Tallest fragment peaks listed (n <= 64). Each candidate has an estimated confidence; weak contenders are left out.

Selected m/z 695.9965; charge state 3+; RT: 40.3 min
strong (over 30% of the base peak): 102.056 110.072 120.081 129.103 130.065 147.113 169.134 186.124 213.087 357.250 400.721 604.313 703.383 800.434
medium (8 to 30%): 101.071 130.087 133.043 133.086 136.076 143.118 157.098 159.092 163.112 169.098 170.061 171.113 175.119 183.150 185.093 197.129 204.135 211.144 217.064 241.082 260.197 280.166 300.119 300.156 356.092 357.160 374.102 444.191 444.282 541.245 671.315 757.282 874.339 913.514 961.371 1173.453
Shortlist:
#1 C(+39.99)TEEGKWSPDLPVC(+57.02)SPIK	leaning, 70%
Annotation: 147.11 [y1], 260.20 [y2], 357.25 [y3], 444.28 [y4], 604.31 [y5], 703.38 [y6], 800.43 [y7], 400.72 [y7^2], 913.51 [y8], 374.10 [b3], 874.34 [b7], 961.37 [b8], 1173.45 [b10], 129.10 [y1-H2O], 130.09 [y1-NH3], 356.09 [b3-H2O], 217.06 [a2], 157.10 [int. SP-CO], 169.13 [int. PV-CO], 183.15 [int. LP-CO], 185.09 [int. SP], 186.12 [int. GK], 197.13 [int. PV], 211.14 [int. LP], 213.09 [int. PD], 300.12 [int. SPD], 357.16 [int. PVC(+57.02)], 444.19 [int. PVC(+57.02)S], 541.25 [int. PVC(+57.02)SP], 102.06 [imm. E], 133.04 [imm. C(cam)], 159.09 [imm. W]

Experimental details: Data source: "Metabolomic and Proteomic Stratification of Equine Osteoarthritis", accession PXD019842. The sample originates from Equus caballus. Conditions of this sample: material: synovial fluid; extract: native (no depletion). The protein sample was treated with trypsin for digestion. The experiment used Q Exactive as its mass spectrometer.